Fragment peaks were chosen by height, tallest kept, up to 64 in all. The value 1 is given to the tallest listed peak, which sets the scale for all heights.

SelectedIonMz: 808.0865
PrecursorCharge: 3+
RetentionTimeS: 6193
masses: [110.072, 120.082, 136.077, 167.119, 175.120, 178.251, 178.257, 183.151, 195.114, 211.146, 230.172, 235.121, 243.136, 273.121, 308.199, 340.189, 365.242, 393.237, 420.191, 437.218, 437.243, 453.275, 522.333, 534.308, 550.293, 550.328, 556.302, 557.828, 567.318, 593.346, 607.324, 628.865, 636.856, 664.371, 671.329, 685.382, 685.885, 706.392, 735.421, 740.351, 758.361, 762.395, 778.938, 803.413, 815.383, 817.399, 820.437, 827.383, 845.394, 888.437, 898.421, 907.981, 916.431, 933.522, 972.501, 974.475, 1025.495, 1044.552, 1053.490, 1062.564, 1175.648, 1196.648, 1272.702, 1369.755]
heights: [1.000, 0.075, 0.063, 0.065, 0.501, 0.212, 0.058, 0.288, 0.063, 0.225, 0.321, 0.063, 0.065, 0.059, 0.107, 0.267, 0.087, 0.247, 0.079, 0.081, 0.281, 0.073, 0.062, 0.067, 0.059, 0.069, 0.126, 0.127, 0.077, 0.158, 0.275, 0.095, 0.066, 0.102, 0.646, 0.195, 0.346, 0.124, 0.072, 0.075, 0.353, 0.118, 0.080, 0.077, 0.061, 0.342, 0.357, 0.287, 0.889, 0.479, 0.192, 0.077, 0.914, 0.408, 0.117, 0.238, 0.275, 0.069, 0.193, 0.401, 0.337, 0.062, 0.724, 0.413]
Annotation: H immonium at 110.072 | F immonium at 120.082 | Y immonium at 136.077 | int(PP-CO) at 167.119 | y1 at 175.120 | int(PL-CO) at 183.151 | int(PP) at 195.114 | int(PL) at 211.146 | intact tag at 230.172 | int(HP) at 235.121 | int(LE) at 243.136 | y2-NH3 at 273.121 | int(PPL) at 308.199 | int(PLE) at 340.189 | a1 at 365.242 | b1 at 393.237 | y3-NH3 at 420.191 | y3 at 437.218 | int(PPLE) at 437.243 | int(PLEI) at 453.275 | int(PPLEI) at 550.328 | b2 at 556.302 | int(PLEIN) at 567.318 | y5 at 607.324 | y11++ at 636.856 | int(PPLEIN) at 664.371 | b3 at 671.329 | y12++ at 685.382 | y6 at 706.392 | b4-H2O at 740.351 | b4 at 758.361 | y7-NH3 at 803.413 | a5 at 817.399 | y7 at 820.437 | b5-H2O at 827.383 | b5 at 845.394 | a6 at 888.437 | b6-H2O at 898.421 | b6 at 916.431 | y8 at 933.522 | a7 at 1025.495 | y9-H2O at 1044.552 | b7 at 1053.490 | y9 at 1062.564 | y10 at 1175.648 | y11 at 1272.702 | y12 at 1369.755
Sequences that fit: {"(tmt)-YYDSSAHPPLEINVGIFDR": 0.99}
PTMs: a TMT 6/10/11-plex tag on the N-terminus; Mass error: +8.6 ppm; Intensity explained: 86%; Bond coverage: 16 of 18; Protein match: phospholipase D (Dhaf_2987, B8FYT7); Protein positions: 276-294; Species: Desulfitobacterium hafniense; Measured neutral mass: 2421.238 Da

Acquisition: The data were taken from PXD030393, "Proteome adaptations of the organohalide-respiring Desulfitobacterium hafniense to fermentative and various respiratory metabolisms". Sample organism: Desulfitobacterium hafniense DCB-2. Proteins were cut into peptides with trypsin. Instrument and fragmentation method: Orbitrap Fusion Lumos, HCD.